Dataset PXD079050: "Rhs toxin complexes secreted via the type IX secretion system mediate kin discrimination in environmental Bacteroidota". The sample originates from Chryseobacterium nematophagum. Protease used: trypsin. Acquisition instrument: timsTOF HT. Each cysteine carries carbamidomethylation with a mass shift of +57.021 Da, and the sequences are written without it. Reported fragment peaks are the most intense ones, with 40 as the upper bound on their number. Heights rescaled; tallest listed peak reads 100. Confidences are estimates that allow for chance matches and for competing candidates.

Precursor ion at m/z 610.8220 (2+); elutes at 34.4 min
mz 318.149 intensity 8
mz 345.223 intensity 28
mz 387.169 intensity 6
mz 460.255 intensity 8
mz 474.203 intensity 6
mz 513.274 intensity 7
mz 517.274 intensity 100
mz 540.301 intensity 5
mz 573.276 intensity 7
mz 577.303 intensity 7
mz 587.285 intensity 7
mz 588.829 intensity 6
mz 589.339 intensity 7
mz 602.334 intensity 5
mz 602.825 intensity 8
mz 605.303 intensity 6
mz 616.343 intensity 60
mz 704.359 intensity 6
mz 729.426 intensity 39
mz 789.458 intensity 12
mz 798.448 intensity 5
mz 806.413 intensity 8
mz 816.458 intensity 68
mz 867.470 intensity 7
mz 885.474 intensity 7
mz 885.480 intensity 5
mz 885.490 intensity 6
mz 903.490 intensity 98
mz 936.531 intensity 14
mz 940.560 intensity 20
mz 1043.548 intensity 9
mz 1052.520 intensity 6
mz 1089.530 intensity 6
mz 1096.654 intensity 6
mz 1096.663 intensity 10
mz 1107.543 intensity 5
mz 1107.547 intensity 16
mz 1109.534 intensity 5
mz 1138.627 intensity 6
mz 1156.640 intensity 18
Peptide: LGM[+15.9949]SSLVGDIGR
Reliability: confident, 99%
Alternative assignments: n/a
Mods: oxidation on M3 | Formula: C50H89N15O18S | Bonds covered: 8 of 11 | Neutral mass: 1219.629 Da | Order not fixed by the main ion series: G2-M3, I10-R12
Interpreted peaks:
mz 318.149 intensity 8 b3
mz 345.223 intensity 28 y3
mz 387.169 intensity 6 b4-H2O
mz 460.255 intensity 8 y4
mz 474.203 intensity 6 b5-H2O
mz 513.274 intensity 7 unknown
mz 517.274 intensity 100 y5
mz 540.301 intensity 5 unknown
mz 573.276 intensity 7 unknown
mz 577.303 intensity 7 a6
mz 587.285 intensity 7 b6-H2O
mz 588.829 intensity 6 unknown
mz 589.339 intensity 7 unknown
mz 602.334 intensity 5 unknown
mz 602.825 intensity 8 unknown
mz 605.303 intensity 6 b6
mz 616.343 intensity 60 y6
mz 704.359 intensity 6 b7
mz 729.426 intensity 39 y7
mz 789.458 intensity 12 unknown
mz 798.448 intensity 5 y8-H2O
mz 806.413 intensity 8 unknown
mz 816.458 intensity 68 y8
mz 867.470 intensity 7 unknown
mz 885.474 intensity 7 unknown
mz 885.480 intensity 5 y9-H2O
mz 885.490 intensity 6 unknown
mz 903.490 intensity 98 y9
mz 936.531 intensity 14 unknown
mz 940.560 intensity 20 unknown
mz 1043.548 intensity 9 y11-CH4SO
mz 1052.520 intensity 6 unknown
mz 1089.530 intensity 6 y11-H2O
mz 1096.654 intensity 6 unknown
mz 1096.663 intensity 10 unknown
mz 1107.543 intensity 5 unknown
mz 1107.547 intensity 16 y11
mz 1109.534 intensity 5 unknown
mz 1138.627 intensity 6 unknown
mz 1156.640 intensity 18 unknown